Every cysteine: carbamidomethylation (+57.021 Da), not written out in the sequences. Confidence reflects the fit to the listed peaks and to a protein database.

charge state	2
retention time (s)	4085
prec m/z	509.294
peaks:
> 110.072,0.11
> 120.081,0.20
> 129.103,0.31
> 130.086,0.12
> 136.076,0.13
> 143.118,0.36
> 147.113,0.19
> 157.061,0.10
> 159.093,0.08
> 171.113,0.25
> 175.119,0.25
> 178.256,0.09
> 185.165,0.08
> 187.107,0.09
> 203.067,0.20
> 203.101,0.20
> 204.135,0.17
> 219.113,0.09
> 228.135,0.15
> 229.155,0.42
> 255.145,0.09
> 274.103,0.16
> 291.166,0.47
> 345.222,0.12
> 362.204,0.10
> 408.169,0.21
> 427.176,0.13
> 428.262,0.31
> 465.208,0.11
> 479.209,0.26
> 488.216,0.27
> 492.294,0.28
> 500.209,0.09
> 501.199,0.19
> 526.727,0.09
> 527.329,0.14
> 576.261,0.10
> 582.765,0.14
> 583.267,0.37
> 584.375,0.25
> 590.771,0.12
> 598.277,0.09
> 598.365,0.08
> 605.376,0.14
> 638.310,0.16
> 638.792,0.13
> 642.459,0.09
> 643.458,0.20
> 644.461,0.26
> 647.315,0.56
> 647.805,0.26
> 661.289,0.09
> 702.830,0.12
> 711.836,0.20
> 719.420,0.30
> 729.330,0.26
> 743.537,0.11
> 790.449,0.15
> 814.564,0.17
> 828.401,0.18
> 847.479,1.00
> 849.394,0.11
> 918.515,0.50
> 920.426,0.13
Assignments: 175.119 [y(1)]; 345.222 [y(3)]; 492.294 [y(4)]; 605.376 [y(5)]; 719.420 [y(6)]; 847.479 [y(8)]; 918.515 [y(9)]; 171.113 [b(2)]; 228.135 [b(3)]; 143.118 [a(2)]; 120.081 [Imm-F]
Peptide candidates:
  VAGANLFGLR - 0.99
Modified residues: none | Chemical formula: C46H76N14O12 | Backbone bonds with an ion: 8 of 9 | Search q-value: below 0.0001 | Observed mass: 1016.573 Da | Stretches of unproven order: G8-L9

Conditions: Source organism: Moorella thermoacetica ATCC 39073. Experimental condition: strain: ATCC 39073. Proteins were digested with trypsin. These are HCD spectra acquired on Orbitrap Fusion Lumos.